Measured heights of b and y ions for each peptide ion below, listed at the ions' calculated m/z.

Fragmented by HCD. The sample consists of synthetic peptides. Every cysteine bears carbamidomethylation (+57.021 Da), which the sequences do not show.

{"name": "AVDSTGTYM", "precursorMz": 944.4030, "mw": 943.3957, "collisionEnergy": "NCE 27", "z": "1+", "MZ": [171.113, 286.140, 313.122, 373.172, 414.169, 471.191, 474.219, 531.241, 572.238, 632.289, 659.271, 774.297, 795.352], "ab": [36, 81, 83, 36, 31, 17, 41, 38, 39, 100, 16, 8, 39], "label": ["b2", "b3", "y2", "b4", "y3", "y4", "b5", "b6", "y5", "b7", "y6", "y7", "b8"]}

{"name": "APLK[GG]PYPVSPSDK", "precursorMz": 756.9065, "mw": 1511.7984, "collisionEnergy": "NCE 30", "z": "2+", "MZ": [147.113, 169.097, 262.140, 282.181, 349.172, 446.225, 524.319, 533.257, 616.320, 621.372, 632.325, 672.862, 721.388, 729.378, 784.435, 892.441, 980.556, 989.494, 1067.588, 1231.632, 1344.716, 1366.700], "ab": [5, 12, 3, 6, 2, 27, 48, 16, 14, 2, 1, 2, 21, 35, 6, 7, 4, 100, 6, 7, 4, 1], "label": ["y1", "b2", "y2", "b3", "y3", "y4", "b4", "y5", "y10^2", "b5", "y6", "y11^2", "y12^2", "y7", "b6", "y8", "b8", "y9", "b9", "y10", "y11", "b12"]}

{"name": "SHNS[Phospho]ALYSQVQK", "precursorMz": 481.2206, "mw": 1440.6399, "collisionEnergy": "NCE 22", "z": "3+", "MZ": [147.113, 275.171, 289.092, 295.169, 345.634, 374.240, 376.701, 427.166, 433.243, 470.682, 502.298, 506.139, 534.711, 552.260, 577.177, 589.330, 609.282, 690.261, 752.394, 853.324, 865.478, 1068.415], "ab": [17, 7, 7, 9, 7, 12, 44, 5, 6, 4, 16, 14, 3, 3, 93, 100, 3, 67, 92, 9, 16, 4], "label": ["y1", "y2", "b5^2", "y5^2", "b6^2", "y3", "y6^2", "b7^2", "y7^2", "b8^2", "y4", "b4", "b9^2", "y9^2", "b5", "y5", "y10^2", "b6", "y6", "b7", "y7", "b9"]}

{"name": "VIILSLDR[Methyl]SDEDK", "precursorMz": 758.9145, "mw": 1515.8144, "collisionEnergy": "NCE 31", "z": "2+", "MZ": [147.113, 213.160, 262.140, 326.244, 391.182, 439.328, 539.754, 593.241, 596.296, 652.838, 709.380, 763.358, 878.385, 924.588, 991.469, 1078.501, 1126.647, 1191.585, 1255.689, 1304.669, 1370.716], "ab": [20, 100, 25, 57, 12, 7, 11, 3, 33, 79, 25, 21, 15, 2, 20, 81, 22, 69, 20, 60, 23], "label": ["y1", "b2", "y2", "b3", "y3", "b4", "y9^2", "y5", "y10^2", "y11^2", "y12^2", "y6", "y7", "b8", "y8", "y9", "b10", "y10", "b11", "y11", "b12"]}

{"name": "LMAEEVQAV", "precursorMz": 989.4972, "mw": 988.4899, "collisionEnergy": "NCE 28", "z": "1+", "MZ": [118.086, 245.132, 316.169, 317.182, 416.250, 445.212, 574.254, 673.323, 801.381, 872.418], "ab": [7, 24, 30, 29, 11, 47, 100, 84, 42, 50], "label": ["y1", "b2", "b3", "y3", "y4", "b4", "b5", "b6", "b7", "b8"]}

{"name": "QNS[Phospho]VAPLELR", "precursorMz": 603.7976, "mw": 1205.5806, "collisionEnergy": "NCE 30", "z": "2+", "MZ": [175.119, 243.109, 288.203, 314.195, 349.713, 410.107, 417.246, 530.330, 580.213, 627.382, 698.420, 797.488, 964.486, 1078.529], "ab": [7, 6, 13, 5, 1, 2, 6, 2, 3, 100, 68, 11, 7, 2], "label": ["y1", "b2", "y2", "y5^2", "y6^2", "b3", "y3", "y4", "b5", "y5", "y6", "y7", "y8", "y9"]}

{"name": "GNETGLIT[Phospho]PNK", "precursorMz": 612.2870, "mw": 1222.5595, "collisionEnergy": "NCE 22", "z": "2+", "MZ": [147.113, 172.072, 301.114, 358.208, 402.162, 526.755, 539.223, 572.267, 583.776, 652.307, 685.352, 765.391, 822.412, 923.460, 1052.502], "ab": [16, 35, 33, 24, 23, 16, 58, 20, 16, 37, 16, 22, 100, 64, 15], "label": ["y1", "b2", "b3", "y3", "b4", "y9^2", "y4", "b6", "y10^2", "y5", "b7", "y6", "y7", "y8", "y9"]}

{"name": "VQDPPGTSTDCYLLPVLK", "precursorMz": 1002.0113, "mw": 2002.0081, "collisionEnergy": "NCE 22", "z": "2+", "MZ": [228.134, 260.197, 343.161, 440.214, 456.318, 569.402, 594.288, 695.336, 782.408, 830.934, 888.448, 952.477, 1005.580, 1221.655, 1308.687, 1409.734, 1434.621, 1466.756, 1547.705, 1563.809, 1660.861, 1775.888], "ab": [5, 2, 6, 2, 24, 4, 1, 5, 5, 100, 25, 1, 1, 2, 5, 1, 1, 1, 6, 6, 5, 3], "label": ["b2", "y2", "b3", "b4", "y4", "y5", "b6", "b7", "y14^2", "y15^2", "y16^2", "y17^2", "y8", "y10", "y11", "y12", "b13", "y13", "b14", "y14", "y15", "y16"]}

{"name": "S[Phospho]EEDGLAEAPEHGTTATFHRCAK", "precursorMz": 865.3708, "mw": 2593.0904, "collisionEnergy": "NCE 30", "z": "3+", "MZ": [147.113, 297.048, 426.091, 534.282, 596.798, 598.139, 625.309, 671.341, 693.838, 806.886, 818.409, 842.405, 906.926, 919.457, 942.445, 990.494, 998.987, 1027.497, 1085.011, 1091.542, 1149.532, 1249.611], "ab": [2, 4, 3, 2, 2, 2, 7, 2, 10, 53, 3, 48, 43, 3, 100, 3, 15, 29, 27, 2, 8, 3], "label": ["y1", "b2", "b3", "y4", "y10^2", "b5", "y11^2", "y5", "y12^2", "y14^2", "y6", "y15^2", "y16^2", "y7", "y17^2", "y8", "y18^2", "y19^2", "y20^2", "y9", "y21^2", "y11"]}